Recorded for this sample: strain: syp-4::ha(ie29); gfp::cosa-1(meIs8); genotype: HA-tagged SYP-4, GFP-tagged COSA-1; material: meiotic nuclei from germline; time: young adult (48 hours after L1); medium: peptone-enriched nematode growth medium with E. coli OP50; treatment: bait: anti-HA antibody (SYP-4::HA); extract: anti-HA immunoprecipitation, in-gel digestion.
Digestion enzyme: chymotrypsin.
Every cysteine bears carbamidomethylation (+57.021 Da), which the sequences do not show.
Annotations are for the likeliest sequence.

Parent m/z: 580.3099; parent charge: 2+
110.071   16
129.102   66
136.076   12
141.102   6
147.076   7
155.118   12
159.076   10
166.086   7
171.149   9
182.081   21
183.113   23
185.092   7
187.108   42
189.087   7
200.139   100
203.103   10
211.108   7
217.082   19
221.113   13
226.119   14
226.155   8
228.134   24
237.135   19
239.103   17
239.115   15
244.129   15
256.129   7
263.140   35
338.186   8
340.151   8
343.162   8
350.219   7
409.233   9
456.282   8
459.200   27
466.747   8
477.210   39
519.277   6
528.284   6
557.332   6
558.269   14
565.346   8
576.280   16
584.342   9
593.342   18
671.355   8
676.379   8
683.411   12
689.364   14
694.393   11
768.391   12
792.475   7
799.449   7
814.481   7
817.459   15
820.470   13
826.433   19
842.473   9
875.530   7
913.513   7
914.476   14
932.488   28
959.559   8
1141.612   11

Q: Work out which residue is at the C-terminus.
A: Y, tyrosine.

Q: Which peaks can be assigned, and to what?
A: 182.081: y1 | 239.103: y2 | 340.151: y3 | 477.210: y4 | 576.280: y5 | 689.364: y6 | 817.459: y7 | 409.233: y7 2+ | 932.488: y8 | 466.747: y8 2+ | 228.134: b2 | 343.162: b3 | 584.342: b5 | 683.411: b6 | 820.470: b7 | 459.200: y4-H2O | 558.269: y5-H2O | 671.355: y6-H2O | 799.449: y7-H2O | 914.476: y8-H2O | 211.108: b2-NH3 | 200.139: a2 | 792.475: a7 | 159.076: internal TG | 237.135: internal VH | 239.115: internal HT | 244.129: internal DK | 350.219: internal IVH | 456.282: internal DKIV | 110.071: immonium H | 136.076: immonium Y

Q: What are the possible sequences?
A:
1. NLDKIVHTGY (prob. 0.99)